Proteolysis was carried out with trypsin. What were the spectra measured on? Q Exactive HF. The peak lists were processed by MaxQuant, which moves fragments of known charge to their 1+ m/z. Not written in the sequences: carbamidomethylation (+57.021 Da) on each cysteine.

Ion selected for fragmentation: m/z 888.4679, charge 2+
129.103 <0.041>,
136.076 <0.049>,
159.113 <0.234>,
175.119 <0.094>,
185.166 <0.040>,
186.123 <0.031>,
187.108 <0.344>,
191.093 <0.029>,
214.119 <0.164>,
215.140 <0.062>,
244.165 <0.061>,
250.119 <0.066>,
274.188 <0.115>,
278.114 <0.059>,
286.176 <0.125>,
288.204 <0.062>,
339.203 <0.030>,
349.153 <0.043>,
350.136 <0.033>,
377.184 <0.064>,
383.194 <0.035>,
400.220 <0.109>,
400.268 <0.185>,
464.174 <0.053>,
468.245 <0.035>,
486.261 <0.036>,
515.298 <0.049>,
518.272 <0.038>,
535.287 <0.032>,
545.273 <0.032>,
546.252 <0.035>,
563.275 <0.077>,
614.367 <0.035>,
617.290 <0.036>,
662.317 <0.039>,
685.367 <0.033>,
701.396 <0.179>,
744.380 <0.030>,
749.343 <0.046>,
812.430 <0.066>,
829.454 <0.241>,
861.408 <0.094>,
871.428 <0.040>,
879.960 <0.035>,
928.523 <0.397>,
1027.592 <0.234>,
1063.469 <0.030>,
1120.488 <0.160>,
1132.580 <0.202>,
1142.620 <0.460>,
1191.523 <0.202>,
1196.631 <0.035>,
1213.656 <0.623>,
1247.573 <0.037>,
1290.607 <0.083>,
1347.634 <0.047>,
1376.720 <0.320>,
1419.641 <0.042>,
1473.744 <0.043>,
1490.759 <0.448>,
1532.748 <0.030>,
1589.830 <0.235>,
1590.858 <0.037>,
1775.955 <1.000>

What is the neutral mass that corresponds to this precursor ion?
M = (m/z − 1.00728) × 2 = 1774.921 Da.

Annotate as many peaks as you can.
y2 +PK (244.165), y3 +R (400.268), y4 +D (515.298), y5 +V (614.367), y6 +S (701.396), y7 +Q (829.454), y8 +V (928.523), y9 +V (1027.592), y10 +D (1142.620), y11 +A (1213.656), y12 +Y (1376.720), y13 +N (1490.759), y14 +V (1589.830), b2 +SV (187.108), b3 +V (286.176), b4 +N (400.220), b7 +YAD (749.343), y1-H2O (129.103), y7-NH3 (812.430), y11-NH3 (1196.631), y13-NH3 (1473.744), b4-NH3 (383.194), b5-H2O (545.273), b5-NH3 (546.252), b6-NH3 (617.290), a2 (159.113), precursor-NH3^2 (879.960), int VN-CO (186.123), int VN (214.119), int NY-CO (250.119), int NY (278.114), int NYA (349.153), int YAD (350.136), int VNY (377.184), imm. Y (136.076)

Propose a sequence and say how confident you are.
SVVNYADVVQSVDRPK (high)

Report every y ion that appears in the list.
y2, y3, y4, y5, y6, y7, y8, y9, y10, y11, y12, y13 and y14.